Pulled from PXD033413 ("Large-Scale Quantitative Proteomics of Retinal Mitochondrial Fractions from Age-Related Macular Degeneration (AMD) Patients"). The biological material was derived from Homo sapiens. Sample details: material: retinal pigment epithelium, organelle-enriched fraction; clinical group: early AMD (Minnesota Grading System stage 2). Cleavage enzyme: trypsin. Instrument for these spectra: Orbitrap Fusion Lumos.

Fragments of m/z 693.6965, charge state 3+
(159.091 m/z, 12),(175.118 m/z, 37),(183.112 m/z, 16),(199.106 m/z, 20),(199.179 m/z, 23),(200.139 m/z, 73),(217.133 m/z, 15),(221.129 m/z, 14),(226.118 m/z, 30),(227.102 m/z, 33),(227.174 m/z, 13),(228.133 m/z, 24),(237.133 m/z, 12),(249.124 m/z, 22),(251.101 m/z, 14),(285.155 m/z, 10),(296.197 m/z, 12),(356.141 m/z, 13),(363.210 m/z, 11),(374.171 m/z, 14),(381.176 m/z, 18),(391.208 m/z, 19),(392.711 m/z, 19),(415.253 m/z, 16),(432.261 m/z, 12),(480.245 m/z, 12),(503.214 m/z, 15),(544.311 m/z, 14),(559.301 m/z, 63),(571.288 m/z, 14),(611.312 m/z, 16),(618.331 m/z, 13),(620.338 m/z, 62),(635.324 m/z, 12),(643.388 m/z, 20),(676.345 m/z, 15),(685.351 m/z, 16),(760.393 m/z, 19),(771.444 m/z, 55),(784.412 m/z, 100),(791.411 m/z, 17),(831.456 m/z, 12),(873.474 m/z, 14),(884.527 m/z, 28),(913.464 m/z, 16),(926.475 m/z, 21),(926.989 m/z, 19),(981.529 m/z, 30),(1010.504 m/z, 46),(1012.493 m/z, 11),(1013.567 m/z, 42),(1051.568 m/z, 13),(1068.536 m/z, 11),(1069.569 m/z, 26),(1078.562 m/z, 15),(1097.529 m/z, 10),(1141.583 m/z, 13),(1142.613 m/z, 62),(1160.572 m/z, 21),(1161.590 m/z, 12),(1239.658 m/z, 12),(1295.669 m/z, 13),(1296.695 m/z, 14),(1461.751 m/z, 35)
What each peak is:
ion	m/z
y1	175.118
a2	200.139
b2	228.133
b3	285.155
int. GPVH	391.208
y7++	392.711
y5	559.301
b6	618.331
y7	784.412
y8	913.464
y18++	926.475
y9	1010.504
b11-H2O	1051.568
b11	1069.569
y10	1097.529
b13	1295.669
y14	1461.751
ID: NLGPVHPGPLSPEPQPMGVR
Confidence: fairly confident
Chemical formula: C92H147N27O26S
Precursor mass error: -2.6 ppm
Explained intensity: 37%
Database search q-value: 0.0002
Neutral mass: 2078.068 Da